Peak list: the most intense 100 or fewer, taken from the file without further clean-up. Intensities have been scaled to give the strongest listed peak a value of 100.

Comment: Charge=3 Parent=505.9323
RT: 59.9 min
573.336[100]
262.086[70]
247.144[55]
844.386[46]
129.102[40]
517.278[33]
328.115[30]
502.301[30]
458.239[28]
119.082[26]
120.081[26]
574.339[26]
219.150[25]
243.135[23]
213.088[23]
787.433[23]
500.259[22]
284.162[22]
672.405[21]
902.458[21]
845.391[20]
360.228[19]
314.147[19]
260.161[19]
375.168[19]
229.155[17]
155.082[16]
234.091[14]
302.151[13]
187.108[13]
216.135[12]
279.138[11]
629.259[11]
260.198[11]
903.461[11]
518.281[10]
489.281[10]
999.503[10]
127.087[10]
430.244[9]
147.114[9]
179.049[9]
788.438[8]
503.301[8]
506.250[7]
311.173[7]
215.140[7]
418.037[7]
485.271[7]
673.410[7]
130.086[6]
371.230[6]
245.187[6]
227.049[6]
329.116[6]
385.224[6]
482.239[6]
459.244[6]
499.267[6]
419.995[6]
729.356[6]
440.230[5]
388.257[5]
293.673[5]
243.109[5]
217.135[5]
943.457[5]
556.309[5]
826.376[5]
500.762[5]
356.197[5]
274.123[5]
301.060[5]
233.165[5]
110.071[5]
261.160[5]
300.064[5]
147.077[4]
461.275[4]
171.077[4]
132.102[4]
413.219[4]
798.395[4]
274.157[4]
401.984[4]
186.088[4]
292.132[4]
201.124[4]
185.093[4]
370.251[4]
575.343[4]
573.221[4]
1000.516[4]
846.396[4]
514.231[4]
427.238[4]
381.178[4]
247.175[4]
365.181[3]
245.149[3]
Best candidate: SKGPFPDDVANQLK (confidence 0.99)
Modifications: none | Formula: C67H106N18O22 | Calculated monoisotopic mass: 1514.7729 Da | Bond coverage: 10 of 13 | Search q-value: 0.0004
Fragment annotation:
ion	m/z
y5	573.34
b8	844.39
y1-H2O	129.10
b5	517.28
internal-PDD	328.12
y4	502.30
imm. F	120.08
y5 isotope	574.34
y7	787.43
y9++	500.26
y6	672.41
y8	902.46
b8 isotope	845.39
internal-ANQ	314.15
internal-GPF	302.15
b2	216.14
y2	260.20
y8 isotope	903.46
b5 isotope	518.28
a5	489.28
y9	999.50
internal-KGPF	430.24
y1	147.11
y7 isotope	788.44
y4 isotope	503.30
y4-NH3	485.27
y6 isotope	673.41
y1-NH3	130.09
y3-NH3	371.23
internal-PDD isotope	329.12
b5-H2O	499.27
b7	729.36
y3	388.26
b9	943.46
y5-NH3	556.31
b8-H2O	826.38
y9++ isotope	500.76
y5 2nd isotope	575.34
b8 2nd isotope	846.40
b7++	365.18

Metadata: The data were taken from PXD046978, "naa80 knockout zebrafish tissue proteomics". Sample origin: Danio rerio. The sample: material: gut; genotype: wild type. Proteolytic enzyme: trypsin. MS2 spectra: HCD, acquired on Orbitrap Exploris 480.